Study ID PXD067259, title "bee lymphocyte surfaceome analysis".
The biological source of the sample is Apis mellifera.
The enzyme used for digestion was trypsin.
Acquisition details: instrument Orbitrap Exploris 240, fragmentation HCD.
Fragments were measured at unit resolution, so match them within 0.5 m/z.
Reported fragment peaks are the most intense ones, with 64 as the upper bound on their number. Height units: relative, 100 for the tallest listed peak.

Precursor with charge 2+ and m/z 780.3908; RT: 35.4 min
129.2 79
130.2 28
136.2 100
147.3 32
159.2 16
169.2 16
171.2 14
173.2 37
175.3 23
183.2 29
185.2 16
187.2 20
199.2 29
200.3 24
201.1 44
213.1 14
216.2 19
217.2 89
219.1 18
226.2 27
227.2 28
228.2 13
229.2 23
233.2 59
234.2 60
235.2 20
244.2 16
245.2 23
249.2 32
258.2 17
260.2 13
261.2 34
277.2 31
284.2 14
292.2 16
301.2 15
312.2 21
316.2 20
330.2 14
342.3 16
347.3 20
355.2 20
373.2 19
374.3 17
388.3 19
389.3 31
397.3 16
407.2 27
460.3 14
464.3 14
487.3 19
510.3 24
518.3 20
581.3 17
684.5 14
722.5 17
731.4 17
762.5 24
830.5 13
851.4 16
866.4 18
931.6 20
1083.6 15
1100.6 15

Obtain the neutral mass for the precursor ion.
1558.767 Da, found by subtracting 1.00728 from the m/z and multiplying the difference by 2.

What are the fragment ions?
y1 147.3
y2 234.2
y3 347.3
y4 510.3
y9 1100.6
b4 460.3
y1-H2O 129.2
y2-H2O 216.2
y2-NH3 217.2
y3-NH3 330.2
y9-NH3 1083.6
b2-NH3 183.2
immonium Y 136.2

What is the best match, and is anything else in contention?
{"KAPYQEFADYLSK": "very high"}

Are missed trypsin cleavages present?
n = 1; after K1.

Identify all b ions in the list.
b4.